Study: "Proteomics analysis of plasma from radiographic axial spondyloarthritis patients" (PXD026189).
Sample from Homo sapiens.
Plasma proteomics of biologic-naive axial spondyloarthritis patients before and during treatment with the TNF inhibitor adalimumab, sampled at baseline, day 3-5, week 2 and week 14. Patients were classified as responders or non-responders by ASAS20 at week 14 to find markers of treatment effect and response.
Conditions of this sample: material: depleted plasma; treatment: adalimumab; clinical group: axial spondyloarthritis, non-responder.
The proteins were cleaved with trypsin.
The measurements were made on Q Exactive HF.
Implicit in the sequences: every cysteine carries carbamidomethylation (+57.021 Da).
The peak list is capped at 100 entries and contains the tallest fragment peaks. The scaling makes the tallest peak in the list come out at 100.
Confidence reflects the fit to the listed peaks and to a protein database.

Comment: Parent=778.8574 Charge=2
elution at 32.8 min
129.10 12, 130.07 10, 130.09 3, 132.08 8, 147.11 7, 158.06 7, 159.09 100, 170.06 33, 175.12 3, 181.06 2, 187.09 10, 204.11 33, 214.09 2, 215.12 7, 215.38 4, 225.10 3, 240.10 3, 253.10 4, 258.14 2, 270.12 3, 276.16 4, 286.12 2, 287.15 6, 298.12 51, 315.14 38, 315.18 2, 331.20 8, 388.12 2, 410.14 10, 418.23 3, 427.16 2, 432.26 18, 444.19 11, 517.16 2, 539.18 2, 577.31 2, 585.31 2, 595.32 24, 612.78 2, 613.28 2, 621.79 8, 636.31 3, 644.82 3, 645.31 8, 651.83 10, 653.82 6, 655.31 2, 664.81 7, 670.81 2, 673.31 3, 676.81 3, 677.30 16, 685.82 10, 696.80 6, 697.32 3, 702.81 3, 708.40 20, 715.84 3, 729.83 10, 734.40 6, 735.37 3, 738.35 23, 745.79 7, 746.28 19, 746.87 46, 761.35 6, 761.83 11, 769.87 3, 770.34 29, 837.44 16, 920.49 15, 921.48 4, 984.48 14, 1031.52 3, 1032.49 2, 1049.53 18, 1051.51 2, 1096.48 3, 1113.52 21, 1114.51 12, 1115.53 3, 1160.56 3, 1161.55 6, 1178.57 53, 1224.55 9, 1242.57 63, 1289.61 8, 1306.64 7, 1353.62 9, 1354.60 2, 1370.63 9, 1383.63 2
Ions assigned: 147.11 y1 +K | 276.16 y2 +Q(deam) | 432.26 y3 +R | 595.32 y4 +Y | 708.40 y5 +L | 837.44 y6 +E | 984.48 y7 +M(ox) | 1113.52 y8 +E | 1242.57 y9 +E | 621.79 y9(2+) | 1370.63 y10 +Q | 685.82 y10(2+) | 315.14 b2 +WQ | 444.19 b3 +E | 129.10 y1-H2O | 130.09 y1-NH3 | 258.14 y2-H2O | 920.49 y7-CH4SO | 1049.53 y8-CH4SO | 1096.48 y8-NH3 | 1178.57 y9-CH4SO | 1224.55 y9-H2O | 612.78 y9-H2O(2+) | 613.28 y9-NH3(2+) | 653.82 y10-CH4SO(2+) | 676.81 y10-H2O(2+) | 677.30 y10-NH3(2+) | 298.12 b2-NH3 | 427.16 b3-NH3 | 696.80 b10-H2O(2+) | 287.15 a2 | 770.34 parent-NH3(2+) | 159.09 immonium W
Possible peptides: {"WQEEM(ox)ELYRQ(deam)K": 0.99}
Mods: oxidation on M5 and deamidation on Q10; Theoretical neutral mass: 1555.6977 Da; Mass error: +1.6 ppm; Share of listed intensity explained: 60%; Cleavages seen: 10 of 10; Organism: Homo sapiens; Order taken from the database: none